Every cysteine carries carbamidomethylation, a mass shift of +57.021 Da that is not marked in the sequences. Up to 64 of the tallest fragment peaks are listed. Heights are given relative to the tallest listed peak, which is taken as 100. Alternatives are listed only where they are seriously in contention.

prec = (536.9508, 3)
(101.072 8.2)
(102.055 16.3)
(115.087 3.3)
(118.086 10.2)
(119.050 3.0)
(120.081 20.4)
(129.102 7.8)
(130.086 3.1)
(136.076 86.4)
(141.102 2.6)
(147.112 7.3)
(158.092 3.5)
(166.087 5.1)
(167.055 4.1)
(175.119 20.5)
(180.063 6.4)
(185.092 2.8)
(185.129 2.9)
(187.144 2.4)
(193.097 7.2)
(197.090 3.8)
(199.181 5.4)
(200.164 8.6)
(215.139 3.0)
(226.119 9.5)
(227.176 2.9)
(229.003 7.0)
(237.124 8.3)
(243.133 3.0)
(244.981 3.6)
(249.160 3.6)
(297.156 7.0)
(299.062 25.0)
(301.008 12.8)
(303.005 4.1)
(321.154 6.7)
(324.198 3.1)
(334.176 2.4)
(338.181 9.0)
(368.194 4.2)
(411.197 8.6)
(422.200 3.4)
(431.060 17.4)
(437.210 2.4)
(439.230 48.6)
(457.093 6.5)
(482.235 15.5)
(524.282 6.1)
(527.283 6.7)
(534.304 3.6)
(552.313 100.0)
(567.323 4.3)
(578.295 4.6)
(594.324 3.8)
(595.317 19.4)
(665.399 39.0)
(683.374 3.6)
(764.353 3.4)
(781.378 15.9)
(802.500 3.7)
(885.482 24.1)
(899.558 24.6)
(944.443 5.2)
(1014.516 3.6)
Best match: APQANIEGYILTYR (near certain, 99%)
Modified residues: none | Precursor mass error: -0.1 ppm | Explained intensity: 69% | Bond coverage: 11 of 13 | Protein match: Tenascin N (tnn, F1QSR3) | Position in protein: 720-733 | Measured neutral mass: 1607.831 Da | Residues the ladder does not order: A1-Q3
Fragment annotation:
(101.072 8.2) "Q immonium"
(102.055 16.3) "E immonium"
(115.087 3.3) "?"
(118.086 10.2) "?"
(119.050 3.0) "?"
(120.081 20.4) "?"
(129.102 7.8) "?"
(130.086 3.1) "?"
(136.076 86.4) "Y immonium"
(141.102 2.6) "a2"
(147.112 7.3) "?"
(158.092 3.5) "y1-NH3"
(166.087 5.1) "?"
(167.055 4.1) "?"
(175.119 20.5) "y1"
(180.063 6.4) "?"
(185.092 2.8) "?"
(185.129 2.9) "?"
(187.144 2.4) "internal LT-CO"
(193.097 7.2) "?"
(197.090 3.8) "?"
(199.181 5.4) "internal IL-CO"
(200.164 8.6) "?"
(215.139 3.0) "internal LT"
(226.119 9.5) "internal PQ"
(227.176 2.9) "internal IL"
(229.003 7.0) "?"
(237.124 8.3) "?"
(243.133 3.0) "internal IE"
(244.981 3.6) "?"
(249.160 3.6) "?"
(297.156 7.0) "b3"
(299.062 25.0) "?"
(301.008 12.8) "?"
(303.005 4.1) "?"
(321.154 6.7) "y2-NH3"
(324.198 3.1) "y5-H2O(2+)"
(334.176 2.4) "internal GYI"
(338.181 9.0) "y2"
(368.194 4.2) "b4"
(411.197 8.6) "internal PQAN"
(422.200 3.4) "y3-NH3"
(431.060 17.4) "?"
(437.210 2.4) "?"
(439.230 48.6) "y3"
(457.093 6.5) "?"
(482.235 15.5) "b5"
(524.282 6.1) "internal PQANI"
(527.283 6.7) "?"
(534.304 3.6) "y4-H2O"
(552.313 100.0) "y4"
(567.323 4.3) "a6"
(578.295 4.6) "b6-NH3"
(594.324 3.8) "?"
(595.317 19.4) "b6"
(665.399 39.0) "y5"
(683.374 3.6) "?"
(764.353 3.4) "b8-NH3"
(781.378 15.9) "b8"
(802.500 3.7) "?"
(885.482 24.1) "y7"
(899.558 24.6) "?"
(944.443 5.2) "b9"
(1014.516 3.6) "y8"

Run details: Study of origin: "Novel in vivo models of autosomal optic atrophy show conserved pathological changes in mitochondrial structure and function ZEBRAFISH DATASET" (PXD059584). The biological source of the sample is Danio rerio. The sample: material: larval heads. Enzyme used for proteolysis: trypsin. The measurements were made on Q Exactive. Peaks come from MaxQuant's processed lists, in which most multiply charged fragments are given as 1+.